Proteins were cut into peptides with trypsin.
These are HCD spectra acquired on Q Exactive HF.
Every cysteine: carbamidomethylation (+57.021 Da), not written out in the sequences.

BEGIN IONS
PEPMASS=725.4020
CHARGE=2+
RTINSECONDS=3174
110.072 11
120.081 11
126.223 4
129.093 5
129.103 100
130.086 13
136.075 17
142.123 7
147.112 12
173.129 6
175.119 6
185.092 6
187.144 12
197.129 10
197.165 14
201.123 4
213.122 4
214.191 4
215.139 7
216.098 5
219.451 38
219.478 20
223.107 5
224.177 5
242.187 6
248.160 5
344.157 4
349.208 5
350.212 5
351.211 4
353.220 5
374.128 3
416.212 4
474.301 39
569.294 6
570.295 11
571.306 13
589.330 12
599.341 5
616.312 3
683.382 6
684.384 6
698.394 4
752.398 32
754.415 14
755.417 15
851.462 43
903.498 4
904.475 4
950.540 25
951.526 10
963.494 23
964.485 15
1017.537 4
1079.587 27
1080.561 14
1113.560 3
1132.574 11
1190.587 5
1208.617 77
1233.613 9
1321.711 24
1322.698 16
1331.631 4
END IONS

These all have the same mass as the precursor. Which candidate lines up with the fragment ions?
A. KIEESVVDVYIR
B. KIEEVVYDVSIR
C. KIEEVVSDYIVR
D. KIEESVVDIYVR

Which one? B, KIEEVVYDVSIR.

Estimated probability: 99%
What each peak is: 175.119 (y1 +R), 474.301 (y4 +VSI), 589.330 (y5 +D), 752.398 (y6 +Y), 851.462 (y7 +V), 950.540 (y8 +V), 1079.587 (y9 +E), 1208.617 (y10 +E), 1321.711 (y11 +I), 242.187 (b2 +KI), 599.341 (b5 +EEV), 224.177 (b2-H2O), 353.220 (b3-H2O), 214.191 (a2), 136.075 (immonium Y)